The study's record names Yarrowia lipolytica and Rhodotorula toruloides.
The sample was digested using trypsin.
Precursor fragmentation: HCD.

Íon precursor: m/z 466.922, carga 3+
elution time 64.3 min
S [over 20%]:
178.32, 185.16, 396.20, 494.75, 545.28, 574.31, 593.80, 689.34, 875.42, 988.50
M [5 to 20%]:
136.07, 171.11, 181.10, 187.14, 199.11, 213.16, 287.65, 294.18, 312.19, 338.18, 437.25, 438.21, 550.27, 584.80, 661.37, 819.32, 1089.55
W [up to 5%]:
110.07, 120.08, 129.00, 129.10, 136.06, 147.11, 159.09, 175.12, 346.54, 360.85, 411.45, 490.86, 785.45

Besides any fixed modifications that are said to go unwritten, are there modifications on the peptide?
No reportable modification.

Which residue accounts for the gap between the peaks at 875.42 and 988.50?
The gap is 113.08, which matches leucine or isoleucine (L/I), residue mass 113.08.

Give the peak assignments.
175.12: y1 +R
338.18: y2 +Y
437.25: y3 +V
574.31: y4 +H
287.65: y4(2+)
689.34: y5 +D
875.42: y6 +W
438.21: y6(2+)
988.50: y7 +L
494.75: y7(2+)
1089.55: y8 +T
545.28: y8(2+)
593.80: y9(2+) +P
396.20: y9(3+)
213.16: b2 +VL
584.80: y9-H2O(2+)
185.16: a2
171.11: int(PT-CO)
181.10: int(PT-H2O)
199.11: int(PT)
294.18: int(LPT-H2O)
312.19: int(LPT)
110.07: immonium H
136.07: immonium Y
159.09: immonium W

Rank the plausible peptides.
1) VLPTLWDHVYR | high, 99%